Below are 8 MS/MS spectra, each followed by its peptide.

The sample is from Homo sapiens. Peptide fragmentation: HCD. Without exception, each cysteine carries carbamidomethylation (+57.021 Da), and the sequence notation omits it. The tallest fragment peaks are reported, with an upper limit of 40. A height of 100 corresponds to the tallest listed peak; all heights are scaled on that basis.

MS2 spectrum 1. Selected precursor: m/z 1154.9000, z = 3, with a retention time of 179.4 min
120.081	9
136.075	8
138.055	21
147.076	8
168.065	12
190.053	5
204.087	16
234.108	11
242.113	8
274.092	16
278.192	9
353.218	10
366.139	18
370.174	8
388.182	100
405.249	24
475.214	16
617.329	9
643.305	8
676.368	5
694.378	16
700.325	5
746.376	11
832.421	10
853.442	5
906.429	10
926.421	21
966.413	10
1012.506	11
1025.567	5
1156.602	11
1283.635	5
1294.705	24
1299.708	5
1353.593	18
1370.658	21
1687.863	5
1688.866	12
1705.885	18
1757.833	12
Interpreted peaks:
ion	m/z
y(1)+ +Q	147.076
y(2)+ +S	234.108
y(4)+ +PG	388.182
y(5)+ +S	475.214
y(7)+ +PA	643.305
y(8)+ +G	700.325
y(10)+ +PE	926.421
y(15)+	1353.593
y(19)+	1757.833
b(7)+	694.378
b(17)+	1705.885
y(4)-H2O+	370.174
b(7)-H2O+	676.368
b(17)-H2O+	1687.863
internal-SPG	242.113
internal-PPPI	405.249
internal-PPPIPN[+0.9840]	617.329
Suggested sequence: SPEPLGLPQSQSAQALTPPPIPN[+0.9840]GSAPEGPASPGSQ
How sure: fairly high
Modifications: deamidation on N23 | Formula: C150H236N40O54 | Bonds covered: 10 of 35 | Protein: Serine/threonine-protein phosphatase 6 regulatory subunit 1 (PPP6R1, Q9UPN7)

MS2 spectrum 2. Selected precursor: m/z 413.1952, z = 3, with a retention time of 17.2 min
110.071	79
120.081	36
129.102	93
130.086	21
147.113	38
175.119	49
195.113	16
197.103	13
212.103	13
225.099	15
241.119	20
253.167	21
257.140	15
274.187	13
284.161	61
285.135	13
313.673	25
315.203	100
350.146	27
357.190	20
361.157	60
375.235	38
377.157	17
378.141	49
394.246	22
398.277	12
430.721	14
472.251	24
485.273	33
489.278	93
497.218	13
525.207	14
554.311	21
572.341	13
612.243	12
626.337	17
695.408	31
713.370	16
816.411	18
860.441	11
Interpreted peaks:
ion	m/z
y(1)+ +R	175.119
y(2)+ +V	274.187
y(3)+ +T	375.235
y(4)+ +N	489.278
y(5)+ +H	626.337
y(5)++	313.673
y(6)+ +S	713.370
y(6)++	357.190
y(7)+ +F	860.441
y(7)++	430.721
b(3)+ +[-17.0265]-QEH	378.141
b(4)+ +F	525.207
b(5)+ +S	612.243
y(4)-NH3+	472.251
a(3)+	350.146
a(4)+	497.218
internal-SH-CO	197.103
internal-SH	225.099
internal-HF-CO	257.140
internal-HF	285.135
imm. H	110.071
imm. F	120.081
Suggested sequence: [-17.0265]-QEHFSHNTVR
How sure: high
Modifications: cyclisation to pyroglutamate on the N-terminus | Formula: C53H76N18O17 | Bonds covered: 7 of 9 | Protein: Serine/threonine-protein phosphatase 2B catalytic subunit beta isoform (PPP3CB, P16298)

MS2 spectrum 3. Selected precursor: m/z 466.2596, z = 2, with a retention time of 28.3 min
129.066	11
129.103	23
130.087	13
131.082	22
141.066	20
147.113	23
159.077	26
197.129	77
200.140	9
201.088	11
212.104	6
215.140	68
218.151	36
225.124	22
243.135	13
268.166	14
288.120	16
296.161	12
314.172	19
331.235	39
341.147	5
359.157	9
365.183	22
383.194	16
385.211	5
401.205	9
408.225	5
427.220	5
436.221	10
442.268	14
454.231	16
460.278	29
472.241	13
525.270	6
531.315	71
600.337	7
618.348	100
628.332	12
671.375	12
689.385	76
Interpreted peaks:
ion	m/z
y(1)+ +K	147.113
y(2)+ +A	218.151
y(3)+ +L	331.235
y(4)+ +E	460.278
y(5)+ +A	531.315
y(6)+ +S	618.348
y(7)+ +A	689.385
b(2)+ +EL	243.135
b(3)+ +A	314.172
b(4)+ +S	401.205
b(5)+ +A	472.241
y(1)-H2O+	129.103
y(1)-NH3+	130.087
y(2)-H2O+	200.140
y(4)-H2O+	442.268
y(6)-H2O+	600.337
y(7)-H2O+	671.375
b(2)-H2O+	225.124
b(3)-H2O+	296.161
b(4)-H2O+	383.194
b(5)-H2O+	454.231
a(2)+	215.140
internal-AS-CO	131.082
internal-AS-H2O	141.066
internal-AS	159.077
internal-AE	201.088
internal-SAE	288.120
internal-ASAE	359.157
internal-AELA	385.211
Suggested sequence: ELASAELAK
How sure: high
Modifications: none | Formula: C40H70N10O15 | Bonds covered: 7 of 8 | Protein: Zinc finger protein 512 (ZNF512, Q96ME7)

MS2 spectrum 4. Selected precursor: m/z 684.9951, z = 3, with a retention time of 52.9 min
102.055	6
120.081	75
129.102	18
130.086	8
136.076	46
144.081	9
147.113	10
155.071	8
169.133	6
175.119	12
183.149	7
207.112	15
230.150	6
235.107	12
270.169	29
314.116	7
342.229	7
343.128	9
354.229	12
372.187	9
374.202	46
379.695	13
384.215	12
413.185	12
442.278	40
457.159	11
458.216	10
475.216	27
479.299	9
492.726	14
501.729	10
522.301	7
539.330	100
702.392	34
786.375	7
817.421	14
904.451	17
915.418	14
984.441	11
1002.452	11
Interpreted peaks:
ion	m/z
y(1)+ +R	175.119
y(4)+ +PLG	442.278
y(5)+ +P	539.330
y(5)++	270.169
y(6)+ +Y	702.392
y(7)+ +D	817.421
y(8)+ +S	904.451
b(7)+	786.375
b(8)+ +E	915.418
b(9)+ +S	1002.452
b(9)++	501.729
y(5)-NH3+	522.301
b(9)-H2O+	984.441
b(9)-H2O++	492.726
internal-SF-CO	207.112
internal-SF	235.107
imm. E	102.055
imm. F	120.081
imm. Y	136.076
Suggested sequence: PGKPM[+15.9949]CVESFSDYPPLGR
How sure: fairly high
Modifications: oxidation on M5 | Formula: C90H137N23O28S2 | Bonds covered: 9 of 17

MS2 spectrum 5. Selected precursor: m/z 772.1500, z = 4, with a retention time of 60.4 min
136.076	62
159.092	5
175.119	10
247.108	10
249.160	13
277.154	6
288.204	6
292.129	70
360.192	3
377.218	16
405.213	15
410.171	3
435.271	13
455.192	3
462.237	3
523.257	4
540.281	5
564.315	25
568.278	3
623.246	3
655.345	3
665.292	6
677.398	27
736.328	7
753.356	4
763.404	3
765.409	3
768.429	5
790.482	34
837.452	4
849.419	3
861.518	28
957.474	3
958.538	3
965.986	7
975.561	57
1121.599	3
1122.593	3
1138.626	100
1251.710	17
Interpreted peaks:
ion	m/z
y(1)+ +R	175.119
y(2)+ +I	288.204
y(3)+ +F	435.271
y(4)+ +E	564.315
y(5)+ +I	677.398
y(6)+ +L	790.482
y(7)+ +A	861.518
y(8)+ +N	975.561
y(9)+ +Y	1138.626
y(10)+ +I	1251.710
y(8)-NH3+	958.538
y(9)-NH3+	1121.599
y(13)-NH3++	763.404
internal-YI-CO	249.160
internal-YI	277.154
internal-GAY	292.129
internal-GAYI	405.213
internal-IYNA	462.237
imm. Y	136.076
y(9)-NH3+ isotope	1122.593
Suggested sequence: [+43.0058]-HELSPGSCFFLPKGAYIYNALIEFIR
How sure: fairly high
Modifications: carbamylation on the N-terminus | Formula: C145H213N35O38S | Bonds covered: 10 of 25 | Protein: Threonine--tRNA ligase 1, cytoplasmic (TARS1, P26639)

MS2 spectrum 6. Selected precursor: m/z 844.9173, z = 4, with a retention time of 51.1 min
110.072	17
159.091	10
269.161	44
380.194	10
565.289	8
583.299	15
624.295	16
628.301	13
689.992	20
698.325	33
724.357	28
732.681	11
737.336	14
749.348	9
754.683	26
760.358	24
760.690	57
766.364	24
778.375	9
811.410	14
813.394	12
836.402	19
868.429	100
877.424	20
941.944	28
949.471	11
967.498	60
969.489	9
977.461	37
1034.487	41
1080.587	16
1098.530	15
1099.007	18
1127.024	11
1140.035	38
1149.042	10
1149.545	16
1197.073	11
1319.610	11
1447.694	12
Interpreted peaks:
ion	m/z
y(2)+ +HL	269.161
y(4)+ +WQ	583.299
y(5)+ +D	698.325
y(6)+ +I	811.410
y(7)+ +G	868.429
y(8)+ +V	967.498
y(9)+ +L	1080.587
b(4)+	565.289
b(10)++	624.295
b(14)++	813.394
b(15)++ +Q	877.424
b(16)++ +E	941.944
b(16)+++	628.301
b(17)++ +A	977.461
b(18)++ +N	1034.487
b(18)+++	689.992
b(19)+++ +Q	732.681
b(20)++ +T	1149.042
b(20)+++	766.364
y(3)-NH3+	380.194
b(20)-H2O++	1140.035
b(21)-NH3++	1197.073
imm. H	110.072
imm. W	159.091
b(20)++ isotope	1149.545
Suggested sequence: LWHQHSVTEEIGHAQEANQTLVGIDWQHL
How sure: high
Modifications: none | Formula: C150H222N44O46 | Bonds covered: 15 of 28 | Protein: E3 ubiquitin-protein ligase UBR2 (UBR2, Q8IWV8)

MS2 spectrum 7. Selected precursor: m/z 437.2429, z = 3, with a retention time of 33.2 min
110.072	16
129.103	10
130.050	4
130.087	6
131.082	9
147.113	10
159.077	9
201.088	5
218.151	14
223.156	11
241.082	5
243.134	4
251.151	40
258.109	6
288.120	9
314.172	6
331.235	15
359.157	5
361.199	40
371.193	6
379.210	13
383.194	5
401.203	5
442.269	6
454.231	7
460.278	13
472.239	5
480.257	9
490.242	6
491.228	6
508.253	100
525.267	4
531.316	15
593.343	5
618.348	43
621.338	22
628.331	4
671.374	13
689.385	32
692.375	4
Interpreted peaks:
ion	m/z
y(1)+ +K	147.113
y(2)+ +A	218.151
y(3)+ +L	331.235
y(4)+ +E	460.278
y(5)+ +A	531.316
y(6)+ +S	618.348
y(7)+ +A	689.385
b(2)+ +HL	251.151
b(3)+ +Q	379.210
b(4)+ +E	508.253
b(5)+ +L	621.338
b(6)+ +A	692.375
b(9)++ +SAE	490.242
y(1)-H2O+	129.103
y(1)-NH3+	130.087
y(4)-H2O+	442.269
y(7)-H2O+	671.374
b(3)-H2O+	361.199
b(4)-NH3+	491.228
a(2)+	223.156
a(4)+	480.257
a(5)+	593.343
internal-AS-CO	131.082
internal-AS	159.077
internal-AE	201.088
internal-EL	243.134
internal-QE	258.109
internal-SAE	288.120
internal-ELA	314.172
internal-ASAE	359.157
internal-LQE	371.193
internal-ELAS	401.203
imm. H	110.072
Suggested sequence: HLQELASAELAK
How sure: high
Modifications: none | Formula: C57H96N16O19 | Bonds covered: 10 of 11 | Protein: Zinc finger protein 512 (ZNF512, Q96ME7)

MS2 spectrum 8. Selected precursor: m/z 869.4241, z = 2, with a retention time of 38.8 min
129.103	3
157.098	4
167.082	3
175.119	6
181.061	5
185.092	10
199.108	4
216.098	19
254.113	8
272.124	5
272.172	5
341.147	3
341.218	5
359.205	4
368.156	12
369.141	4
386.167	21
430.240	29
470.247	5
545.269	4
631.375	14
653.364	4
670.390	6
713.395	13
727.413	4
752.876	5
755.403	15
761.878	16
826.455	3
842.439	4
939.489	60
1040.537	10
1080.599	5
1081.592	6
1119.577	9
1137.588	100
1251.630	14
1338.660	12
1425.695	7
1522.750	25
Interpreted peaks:
ion	m/z
y(1)+ +R	175.119
y(2)+ +P	272.172
y(3)+ +S	359.205
y(4)+ +A	430.240
y(5)+ +D	545.269
y(7)+ +PL	755.403
y(8)+ +S	842.439
y(9)+ +P	939.489
y(9)++	470.247
y(10)+ +T	1040.537
y(11)+ +P	1137.588
y(12)+ +N	1251.630
y(13)+ +S	1338.660
y(14)+ +S	1425.695
y(15)+ +P	1522.750
y(15)++	761.878
b(2)+ +SQ	216.098
y(11)-H2O+	1119.577
y(15)-H2O++	752.876
internal-PS-CO	157.098
internal-PS-H2O	167.082
internal-PS	185.092
internal-PT	199.108
internal-PSS-H2O	254.113
internal-PSS	272.124
internal-PSSN	386.167
Suggested sequence: SQPSSNPTPSPLDASPR
How sure: high
Modifications: none | Formula: C72H116N22O28 | Bonds covered: 14 of 16 | Protein: 1-phosphatidylinositol 4,5-bisphosphate phosphodiesterase beta-3 (PLCB3, Q01970)